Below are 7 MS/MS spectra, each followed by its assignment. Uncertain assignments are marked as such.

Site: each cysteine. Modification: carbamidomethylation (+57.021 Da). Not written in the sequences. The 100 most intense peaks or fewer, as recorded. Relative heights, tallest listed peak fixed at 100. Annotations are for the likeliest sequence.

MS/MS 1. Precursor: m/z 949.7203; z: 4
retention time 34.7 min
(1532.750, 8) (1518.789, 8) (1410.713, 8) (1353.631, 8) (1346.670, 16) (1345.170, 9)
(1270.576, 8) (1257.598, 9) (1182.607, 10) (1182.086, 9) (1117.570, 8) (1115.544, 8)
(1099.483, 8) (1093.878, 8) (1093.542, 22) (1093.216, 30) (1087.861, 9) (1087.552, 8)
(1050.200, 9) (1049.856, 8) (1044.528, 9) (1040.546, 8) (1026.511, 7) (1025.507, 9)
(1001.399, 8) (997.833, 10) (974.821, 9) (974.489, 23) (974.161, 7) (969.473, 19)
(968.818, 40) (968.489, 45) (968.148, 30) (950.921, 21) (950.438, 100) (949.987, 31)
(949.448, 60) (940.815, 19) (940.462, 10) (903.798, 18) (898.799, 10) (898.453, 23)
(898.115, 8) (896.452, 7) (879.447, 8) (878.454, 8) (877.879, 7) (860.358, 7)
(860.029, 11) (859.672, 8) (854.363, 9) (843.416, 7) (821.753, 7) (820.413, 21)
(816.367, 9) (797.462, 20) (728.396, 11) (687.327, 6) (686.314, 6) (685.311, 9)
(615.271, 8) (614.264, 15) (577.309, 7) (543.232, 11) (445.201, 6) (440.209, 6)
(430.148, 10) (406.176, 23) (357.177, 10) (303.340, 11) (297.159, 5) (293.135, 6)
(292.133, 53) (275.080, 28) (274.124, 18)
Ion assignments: 292.133 -> y2 +CI; 406.176 -> y3 +N; 445.201 -> b4; 687.327 -> b6 +LE; 816.367 -> b7 +E; 728.396 -> b13(2+); 1182.086 -> b21(2+); 1346.670 -> b24(2+) +TLD; 898.115 -> b24(3+); 1410.713 -> b25(2+) +Q; 940.815 -> b25(3+); 974.489 -> b26(3+) +T; 1093.216 -> b29(3+) +LNE; 274.124 -> y2-18; 1040.546 -> b19-18(2+); 357.177 -> internal-LDQ; 293.135 -> y2 iso1; 898.453 -> b24(3+) iso1; 974.821 -> b26(3+) iso1; 1093.542 -> b29(3+) iso1; 1093.878 -> b29(3+) iso2
Best candidate: TIDDLEEKLAQAKEEN[Deamidated]VGLHQTLDQTLNELNCI
Confidence: 0.40
Close rivals: TIDDLEEKLAQAKEENVGLHQ[Deamidated]TLDQTLNELNCI 0.25; TIDDLEEKLAQAKEENVGLHQTLDQTLN[Deamidated]ELNCI 0.10; TIDDLEEKLAQAKEENVGLHQTLDQ[Deamidated]TLNELNCI 0.05; none of these 0.20
Observed mass: 3794.852 Da

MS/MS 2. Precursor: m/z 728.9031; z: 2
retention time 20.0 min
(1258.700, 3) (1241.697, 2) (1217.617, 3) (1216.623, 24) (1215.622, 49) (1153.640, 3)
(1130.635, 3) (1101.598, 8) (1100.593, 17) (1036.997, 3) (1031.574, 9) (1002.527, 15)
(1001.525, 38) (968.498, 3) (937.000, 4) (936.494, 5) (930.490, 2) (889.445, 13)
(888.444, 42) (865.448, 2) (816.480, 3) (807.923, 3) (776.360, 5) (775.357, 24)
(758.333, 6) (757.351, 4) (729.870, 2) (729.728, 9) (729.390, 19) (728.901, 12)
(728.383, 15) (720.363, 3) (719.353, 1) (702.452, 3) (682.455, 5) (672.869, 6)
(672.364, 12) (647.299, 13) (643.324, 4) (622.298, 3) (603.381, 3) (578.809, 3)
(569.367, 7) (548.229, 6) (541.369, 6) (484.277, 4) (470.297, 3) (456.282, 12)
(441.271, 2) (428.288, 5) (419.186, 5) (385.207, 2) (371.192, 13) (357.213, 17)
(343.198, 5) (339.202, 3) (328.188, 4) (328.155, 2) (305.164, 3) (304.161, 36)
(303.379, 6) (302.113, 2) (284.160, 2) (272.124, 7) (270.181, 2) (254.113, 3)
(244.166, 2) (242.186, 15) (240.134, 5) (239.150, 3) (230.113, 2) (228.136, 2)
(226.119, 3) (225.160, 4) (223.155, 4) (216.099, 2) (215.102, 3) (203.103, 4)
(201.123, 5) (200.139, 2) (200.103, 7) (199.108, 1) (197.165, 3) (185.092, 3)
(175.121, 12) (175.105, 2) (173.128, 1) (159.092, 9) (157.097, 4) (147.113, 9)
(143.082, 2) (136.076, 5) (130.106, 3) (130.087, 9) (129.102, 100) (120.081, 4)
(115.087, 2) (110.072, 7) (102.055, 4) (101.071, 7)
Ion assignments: -
Best candidate: unassigned
Observed mass: 1455.792 Da

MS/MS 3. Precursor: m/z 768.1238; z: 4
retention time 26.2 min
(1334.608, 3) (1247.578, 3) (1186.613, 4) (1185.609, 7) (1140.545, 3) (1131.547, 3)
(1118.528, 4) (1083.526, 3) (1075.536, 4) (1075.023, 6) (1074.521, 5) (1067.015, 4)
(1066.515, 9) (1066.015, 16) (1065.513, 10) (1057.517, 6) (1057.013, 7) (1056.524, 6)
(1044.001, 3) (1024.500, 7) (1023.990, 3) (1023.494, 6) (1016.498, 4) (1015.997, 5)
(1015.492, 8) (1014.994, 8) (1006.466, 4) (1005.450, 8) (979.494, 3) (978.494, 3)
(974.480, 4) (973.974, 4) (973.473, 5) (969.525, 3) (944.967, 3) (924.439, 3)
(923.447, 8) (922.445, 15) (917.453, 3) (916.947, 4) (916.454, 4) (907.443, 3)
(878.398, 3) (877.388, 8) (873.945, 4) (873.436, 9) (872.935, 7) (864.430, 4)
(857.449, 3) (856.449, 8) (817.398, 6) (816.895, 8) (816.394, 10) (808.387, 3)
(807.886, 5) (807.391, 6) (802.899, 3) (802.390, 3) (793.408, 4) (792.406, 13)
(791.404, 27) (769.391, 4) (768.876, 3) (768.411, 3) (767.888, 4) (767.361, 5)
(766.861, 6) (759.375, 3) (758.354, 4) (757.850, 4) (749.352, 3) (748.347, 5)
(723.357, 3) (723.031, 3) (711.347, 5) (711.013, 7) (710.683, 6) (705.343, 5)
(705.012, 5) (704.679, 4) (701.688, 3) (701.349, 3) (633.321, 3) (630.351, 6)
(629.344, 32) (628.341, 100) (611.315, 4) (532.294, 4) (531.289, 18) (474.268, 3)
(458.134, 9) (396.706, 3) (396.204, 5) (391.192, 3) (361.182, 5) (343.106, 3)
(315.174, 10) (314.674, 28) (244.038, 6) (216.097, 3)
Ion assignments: 361.182 -> y3 +ADR; 474.268 -> y4 +I; 531.289 -> y5 +G; 628.341 -> y6 +P; 314.674 -> y6(2+); 791.404 -> y7 +Y; 396.204 -> y7(2+); 922.445 -> y8 +M; 1023.494 -> y9 +T; 1074.521 -> b20(2+); 611.315 -> y6-17; 1006.466 -> y9-17; 1014.994 -> b19-18(2+); 1065.513 -> b20-18(2+); 1066.015 -> b20-17(2+); 216.097 -> internal-NT; 315.174 -> y6(2+) iso1; 396.706 -> y7(2+) iso1; 532.294 -> y5 iso1; 629.344 -> y6 iso1; 630.351 -> y6 iso2; 792.406 -> y7 iso1; 793.408 -> y7 iso2; 923.447 -> y8 iso1; 1015.492 -> b19-18(2+) iso1; 1015.997 -> b19-18(2+) iso2; 1016.498 -> b19-18(2+) iso3; 1024.500 -> y9 iso1; 1066.515 -> b20-17(2+) iso1; 1067.015 -> b20-17(2+) iso2; 1075.023 -> b20(2+) iso1
Best candidate: CDVDIRKD[Dehydrated]LYANTVLSGGSTMYPGIADR
Confidence: 0.10
Close rivals: CD[Dehydrated]VDIRKDLYANTVLSGGSTMYPGIADR 0.10; CDVD[Dehydrated]IRKDLYANTVLSGGSTMYPGIADR 0.10; CDVDIRKDLYANT[Dehydrated]VLSGGSTMYPGIADR 0.05; none of these 0.65
Observed mass: 3068.466 Da

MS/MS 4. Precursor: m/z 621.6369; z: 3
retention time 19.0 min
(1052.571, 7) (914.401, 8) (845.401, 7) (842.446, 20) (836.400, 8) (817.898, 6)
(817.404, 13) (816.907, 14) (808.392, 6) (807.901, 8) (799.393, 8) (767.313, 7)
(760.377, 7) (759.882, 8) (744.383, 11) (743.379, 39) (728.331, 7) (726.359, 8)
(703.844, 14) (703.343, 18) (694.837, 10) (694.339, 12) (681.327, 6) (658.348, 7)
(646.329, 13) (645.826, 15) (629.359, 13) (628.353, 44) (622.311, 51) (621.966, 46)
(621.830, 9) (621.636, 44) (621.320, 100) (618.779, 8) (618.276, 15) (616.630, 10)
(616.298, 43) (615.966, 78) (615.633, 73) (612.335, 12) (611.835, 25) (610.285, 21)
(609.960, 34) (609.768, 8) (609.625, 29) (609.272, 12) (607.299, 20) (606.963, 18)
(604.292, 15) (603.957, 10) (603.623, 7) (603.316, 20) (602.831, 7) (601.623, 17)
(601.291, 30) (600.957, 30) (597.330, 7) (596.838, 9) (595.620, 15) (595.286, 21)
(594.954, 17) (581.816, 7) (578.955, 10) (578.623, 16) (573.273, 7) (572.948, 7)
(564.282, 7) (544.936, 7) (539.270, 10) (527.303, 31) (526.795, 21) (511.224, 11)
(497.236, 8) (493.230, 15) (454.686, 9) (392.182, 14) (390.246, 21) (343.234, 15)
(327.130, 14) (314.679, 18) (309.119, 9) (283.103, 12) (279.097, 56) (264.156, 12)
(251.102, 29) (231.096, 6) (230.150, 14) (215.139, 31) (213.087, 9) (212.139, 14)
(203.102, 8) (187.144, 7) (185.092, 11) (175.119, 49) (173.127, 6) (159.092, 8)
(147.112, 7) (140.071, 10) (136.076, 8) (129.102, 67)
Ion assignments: 175.119 -> y1 +R; 390.246 -> y3 +SK; 527.303 -> y4 +H; 264.156 -> y4(2+); 628.353 -> y5 +T; 314.679 -> y5(2+); 743.379 -> y6 +D; 842.446 -> y7 +V; 526.795 -> y9(2+) +PL; 703.343 -> y12(2+) +D[Cation:Ca]SL; 759.882 -> y13(2+) +L; 816.907 -> y14(2+) +N; 544.936 -> y14(3+); 578.623 -> y15(3+) +T; 231.096 -> b2 +ET; 726.359 -> y6-17; 694.339 -> y12-18(2+); 807.901 -> y14-18(2+); 808.392 -> y14-17(2+); 213.087 -> b2-18; 327.130 -> b3-18; 728.331 -> b13-18(2+); 203.102 -> a2; 615.633 -> parent-18(3+); 621.636 -> parent(3+); 578.955 -> y15(3+) iso1; 615.966 -> parent-18(3+) iso1; 616.298 -> parent-18(3+) iso2; 616.630 -> parent-18(3+) iso3; 621.966 -> parent(3+) iso1; 629.359 -> y5 iso1; 694.837 -> y12-18(2+) iso1; 703.844 -> y12(2+) iso1; 744.383 -> y6 iso1; 760.377 -> y13(2+) iso1; 817.404 -> y14(2+) iso1; 817.898 -> y14(2+) iso2
Best candidate: ETNLDSLPLVDTHSKR with a calcium ion in place of two protons (+37.947 Da) (unlocalised)
Confidence: 0.90
Protein's organism: Homo sapiens
Observed mass: 1861.889 Da

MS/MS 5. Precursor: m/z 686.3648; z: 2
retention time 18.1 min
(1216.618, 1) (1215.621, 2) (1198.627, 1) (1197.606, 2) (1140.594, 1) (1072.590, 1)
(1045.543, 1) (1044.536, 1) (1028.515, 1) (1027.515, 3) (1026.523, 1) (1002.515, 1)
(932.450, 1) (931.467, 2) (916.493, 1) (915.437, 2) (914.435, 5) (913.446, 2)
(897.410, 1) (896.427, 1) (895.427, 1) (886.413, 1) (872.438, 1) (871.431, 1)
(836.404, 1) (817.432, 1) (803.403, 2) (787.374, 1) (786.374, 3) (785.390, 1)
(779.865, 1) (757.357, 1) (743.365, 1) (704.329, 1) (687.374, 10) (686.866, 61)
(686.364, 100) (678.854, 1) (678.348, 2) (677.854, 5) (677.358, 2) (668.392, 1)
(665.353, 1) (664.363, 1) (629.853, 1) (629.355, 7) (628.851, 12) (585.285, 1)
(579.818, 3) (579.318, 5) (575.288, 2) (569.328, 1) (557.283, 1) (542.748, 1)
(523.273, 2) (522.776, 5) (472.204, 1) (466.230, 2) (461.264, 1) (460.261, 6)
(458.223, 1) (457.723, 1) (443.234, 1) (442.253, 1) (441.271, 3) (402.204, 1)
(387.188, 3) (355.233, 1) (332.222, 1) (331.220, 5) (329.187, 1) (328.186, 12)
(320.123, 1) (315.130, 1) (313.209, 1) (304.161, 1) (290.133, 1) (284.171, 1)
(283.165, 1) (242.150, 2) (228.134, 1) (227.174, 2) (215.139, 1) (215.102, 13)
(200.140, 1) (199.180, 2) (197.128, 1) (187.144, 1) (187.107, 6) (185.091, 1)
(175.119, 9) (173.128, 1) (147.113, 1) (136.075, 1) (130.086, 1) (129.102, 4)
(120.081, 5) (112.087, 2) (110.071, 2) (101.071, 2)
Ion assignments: -
Best candidate: not identified
Observed mass: 1370.715 Da

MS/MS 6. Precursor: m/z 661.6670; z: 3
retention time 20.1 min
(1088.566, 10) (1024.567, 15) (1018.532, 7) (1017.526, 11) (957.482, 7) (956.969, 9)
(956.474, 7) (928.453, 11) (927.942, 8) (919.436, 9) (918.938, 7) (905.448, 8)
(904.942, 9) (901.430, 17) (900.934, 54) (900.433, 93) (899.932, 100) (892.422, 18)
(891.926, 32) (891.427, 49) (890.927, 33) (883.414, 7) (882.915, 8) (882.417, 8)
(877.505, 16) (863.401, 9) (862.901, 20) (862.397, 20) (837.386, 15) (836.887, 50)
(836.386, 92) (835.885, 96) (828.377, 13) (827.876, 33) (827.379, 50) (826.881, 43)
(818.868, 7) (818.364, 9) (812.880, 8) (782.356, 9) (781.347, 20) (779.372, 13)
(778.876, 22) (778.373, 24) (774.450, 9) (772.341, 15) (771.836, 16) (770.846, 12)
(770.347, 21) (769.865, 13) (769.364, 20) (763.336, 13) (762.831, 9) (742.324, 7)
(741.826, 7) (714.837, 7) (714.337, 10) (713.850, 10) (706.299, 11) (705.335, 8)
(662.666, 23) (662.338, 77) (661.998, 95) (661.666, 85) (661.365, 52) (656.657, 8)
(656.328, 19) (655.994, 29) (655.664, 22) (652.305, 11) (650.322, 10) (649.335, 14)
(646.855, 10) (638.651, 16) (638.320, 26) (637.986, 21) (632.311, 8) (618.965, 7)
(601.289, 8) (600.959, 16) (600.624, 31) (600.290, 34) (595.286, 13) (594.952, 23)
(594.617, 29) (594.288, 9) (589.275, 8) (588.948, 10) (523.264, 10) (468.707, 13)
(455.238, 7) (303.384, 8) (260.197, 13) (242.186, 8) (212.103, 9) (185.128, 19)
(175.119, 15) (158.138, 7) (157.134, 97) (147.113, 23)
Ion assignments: 147.113 -> y1 +K; 260.197 -> y2 +L; 649.335 -> y10(2+); 713.850 -> y11(2+) +E; 778.373 -> y12(2+) +E; 835.885 -> y13(2+) +D; 899.932 -> y14(2+) +K; 600.290 -> y14(3+); 956.474 -> y15(2+) +L; 637.986 -> y15(3+); 185.128 -> b2 +AL; 741.826 -> b12(2+); 862.397 -> b14(2+) +IQ; 918.938 -> b15(2+) +L; 242.186 -> y2-18; 705.335 -> y11-17(2+); 769.364 -> y12-18(2+); 826.881 -> y13-18(2+); 827.379 -> y13-17(2+); 890.927 -> y14-18(2+); 891.427 -> y14-17(2+); 928.453 -> b8-17; 157.134 -> a2; 655.664 -> parent-18(3+); 655.994 -> parent-17(3+); 661.666 -> parent(3+); 158.138 -> a2 iso1; 600.624 -> y14(3+) iso1; 600.959 -> y14(3+) iso2; 601.289 -> y14(3+) iso3; 638.320 -> y15(3+) iso1; 638.651 -> y15(3+) iso2; 656.328 -> parent-17(3+) iso1; 656.657 -> parent-17(3+) iso2; 661.998 -> parent(3+) iso1; 662.338 -> parent(3+) iso2; 742.324 -> b12(2+) iso1; 769.865 -> y12-18(2+) iso1; 778.876 -> y12(2+) iso1; 779.372 -> y12(2+) iso2; 827.876 -> y13-17(2+) iso1; 828.377 -> y13-17(2+) iso2; 836.386 -> y13(2+) iso1; 836.887 -> y13(2+) iso2; 837.386 -> y13(2+) iso3; 862.901 -> b14(2+) iso1; 863.401 -> b14(2+) iso2; 891.926 -> y14-17(2+) iso1; 892.422 -> y14-17(2+) iso2; 900.433 -> y14(2+) iso1; 900.934 -> y14(2+) iso2; 901.430 -> y14(2+) iso3; 919.436 -> b15(2+) iso1; 956.969 -> y15(2+) iso1
Best candidate: ALKDEEKMELQEIQLK plus a potassium ion in place of a proton (+37.956 Da), site not determined
Confidence: 0.90
Protein's organism: Homo sapiens
Observed mass: 1981.979 Da

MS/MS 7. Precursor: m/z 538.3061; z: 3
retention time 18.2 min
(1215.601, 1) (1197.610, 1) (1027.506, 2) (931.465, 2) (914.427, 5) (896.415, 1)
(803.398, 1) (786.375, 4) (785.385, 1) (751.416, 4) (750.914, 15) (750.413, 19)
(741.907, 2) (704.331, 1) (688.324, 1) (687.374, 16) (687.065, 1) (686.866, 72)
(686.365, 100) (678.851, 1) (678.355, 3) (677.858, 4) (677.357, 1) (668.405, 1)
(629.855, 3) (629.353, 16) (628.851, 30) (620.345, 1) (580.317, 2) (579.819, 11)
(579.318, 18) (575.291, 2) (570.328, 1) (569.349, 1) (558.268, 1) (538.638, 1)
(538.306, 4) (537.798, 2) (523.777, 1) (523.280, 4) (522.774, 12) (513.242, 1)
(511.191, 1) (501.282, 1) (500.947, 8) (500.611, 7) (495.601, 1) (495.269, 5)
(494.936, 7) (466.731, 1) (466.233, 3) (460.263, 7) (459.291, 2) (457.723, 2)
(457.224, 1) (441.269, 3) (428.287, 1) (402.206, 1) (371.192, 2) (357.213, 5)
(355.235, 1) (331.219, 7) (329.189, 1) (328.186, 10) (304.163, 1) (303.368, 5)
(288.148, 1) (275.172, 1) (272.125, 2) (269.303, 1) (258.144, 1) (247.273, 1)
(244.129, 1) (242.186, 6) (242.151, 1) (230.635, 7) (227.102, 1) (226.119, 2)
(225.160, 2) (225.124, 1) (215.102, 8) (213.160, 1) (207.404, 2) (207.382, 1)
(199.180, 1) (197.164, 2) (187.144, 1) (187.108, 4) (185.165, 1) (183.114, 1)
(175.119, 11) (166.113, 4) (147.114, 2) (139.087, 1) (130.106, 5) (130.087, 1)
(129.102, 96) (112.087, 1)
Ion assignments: -
Best candidate: not identified
Observed mass: 1611.896 Da

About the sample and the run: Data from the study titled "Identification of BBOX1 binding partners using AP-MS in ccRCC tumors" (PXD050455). Biological source: Homo sapiens. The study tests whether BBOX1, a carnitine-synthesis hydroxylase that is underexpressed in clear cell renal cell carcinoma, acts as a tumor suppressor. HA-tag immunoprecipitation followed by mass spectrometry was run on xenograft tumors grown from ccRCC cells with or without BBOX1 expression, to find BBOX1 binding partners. Tumor lysates were ultracentrifuged and about 60 mg protein was immunoprecipitated with HA-agarose. Eluates in 8M urea were TCA-precipitated, reduced, alkylated, trypsin-digested and C18-desalted. Technical duplicates were run on Easy nLC 1200 with Q Exactive HF. Sample conditions: material: cell-derived xenograft tumor; extract: HA-agarose immunoprecipitate, tryptic digest. Digested with trypsin. Acquisition: HCD on Q Exactive HF.